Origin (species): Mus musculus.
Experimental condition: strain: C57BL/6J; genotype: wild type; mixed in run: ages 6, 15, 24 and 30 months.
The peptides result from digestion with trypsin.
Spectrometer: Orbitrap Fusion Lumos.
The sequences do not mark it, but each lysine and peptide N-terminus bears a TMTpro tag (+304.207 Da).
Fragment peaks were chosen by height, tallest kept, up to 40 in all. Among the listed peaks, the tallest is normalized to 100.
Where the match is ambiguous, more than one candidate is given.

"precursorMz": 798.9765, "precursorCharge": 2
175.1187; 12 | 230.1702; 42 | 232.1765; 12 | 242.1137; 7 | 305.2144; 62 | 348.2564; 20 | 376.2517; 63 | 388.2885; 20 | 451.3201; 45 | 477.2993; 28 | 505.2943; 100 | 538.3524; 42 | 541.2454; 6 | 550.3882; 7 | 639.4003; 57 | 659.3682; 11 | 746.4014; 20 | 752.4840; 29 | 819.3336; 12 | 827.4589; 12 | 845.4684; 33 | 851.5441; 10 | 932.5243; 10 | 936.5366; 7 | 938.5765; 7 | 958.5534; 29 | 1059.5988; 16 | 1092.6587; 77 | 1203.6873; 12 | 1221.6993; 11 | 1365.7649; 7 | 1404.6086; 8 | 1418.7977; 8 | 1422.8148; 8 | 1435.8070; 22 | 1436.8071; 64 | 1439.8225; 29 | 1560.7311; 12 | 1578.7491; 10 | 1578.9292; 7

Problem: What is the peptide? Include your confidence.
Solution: AEPGSVITSK (confidence 99%)

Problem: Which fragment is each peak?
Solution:
505.2943: b2
1092.6587: y8
376.2517: b1
305.2144: whole tag
639.4003: y3
451.3201: y1
538.3524: y2
845.4684: b6
958.5534: b7
752.4840: y4
477.2993: a2
746.4014: b5
348.2564: a1
1059.5988: b8
1203.6873: y9-18
827.4589: b6-18
659.3682: b4
1221.6993: y9
851.5441: y5
242.1137: internal PGS
938.5765: y6

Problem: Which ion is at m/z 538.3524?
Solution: Peak at m/z 538.3524, assigned y2: the last 2 residues (SK), charge 1+.

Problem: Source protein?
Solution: Paired immunoglobulin-like receptor B (Pirb, P97484), residues 230 to 239 (other genes whose proteins hold it: 5).